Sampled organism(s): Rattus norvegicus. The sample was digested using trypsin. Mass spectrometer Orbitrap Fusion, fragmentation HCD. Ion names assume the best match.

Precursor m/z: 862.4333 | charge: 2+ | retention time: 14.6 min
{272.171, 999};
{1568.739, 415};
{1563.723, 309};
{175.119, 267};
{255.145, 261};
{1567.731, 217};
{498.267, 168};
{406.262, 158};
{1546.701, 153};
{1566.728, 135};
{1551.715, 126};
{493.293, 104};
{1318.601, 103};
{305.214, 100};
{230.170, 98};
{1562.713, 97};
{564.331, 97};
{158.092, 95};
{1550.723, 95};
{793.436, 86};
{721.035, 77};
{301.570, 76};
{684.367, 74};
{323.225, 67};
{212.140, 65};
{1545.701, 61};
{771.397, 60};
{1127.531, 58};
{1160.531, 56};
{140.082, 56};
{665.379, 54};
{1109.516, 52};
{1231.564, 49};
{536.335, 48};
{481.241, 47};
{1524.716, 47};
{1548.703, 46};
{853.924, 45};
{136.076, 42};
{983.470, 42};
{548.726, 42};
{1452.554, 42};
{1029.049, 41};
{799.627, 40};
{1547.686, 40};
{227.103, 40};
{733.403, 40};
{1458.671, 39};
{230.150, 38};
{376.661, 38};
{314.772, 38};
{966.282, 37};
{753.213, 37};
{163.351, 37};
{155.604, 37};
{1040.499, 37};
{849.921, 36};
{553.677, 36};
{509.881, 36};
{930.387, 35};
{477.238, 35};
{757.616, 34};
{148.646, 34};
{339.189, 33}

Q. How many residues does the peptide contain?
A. 13 residues.

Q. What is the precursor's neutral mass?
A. (m/z − 1.00728) × 2 = 1722.852 Da.

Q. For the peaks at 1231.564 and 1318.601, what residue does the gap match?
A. Gap of 87.037 observed, consistent with residue mass 87.032 for serine (S).

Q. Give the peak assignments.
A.
  272.171 y2
  175.119 y1
  255.145 y2-NH3
  498.267 y4
  406.262 b1
  493.293 b2
  1318.601 y12
  305.214 whole tag
  564.331 b3
  158.092 y1-NH3
  793.436 b5
  684.367 y6
  771.397 y7
  1127.531 b8
  1160.531 y10
  665.379 b4
  1109.516 b8-H2O
  1231.564 y11
  536.335 a3
  481.241 y4-NH3
  853.924 precursor-NH3²⁺
  227.103 internal PE
  1040.499 b7

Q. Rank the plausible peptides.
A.
  [TMTpro]-TSATQC[Carbamidomethyl]SSVPEPR - 0.99

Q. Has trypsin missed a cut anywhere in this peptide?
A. Missed cleavages: none.

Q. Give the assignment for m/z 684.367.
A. The peak at m/z 684.367 is the ion y6, which here means the last 6 residues (SVPEPR), charge 1+.

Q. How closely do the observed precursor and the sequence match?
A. Error -0.6 ppm vs. calculated m/z 862.4338.

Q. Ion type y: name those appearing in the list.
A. y1, y2, y4, y6, y7, y10, y11 and y12.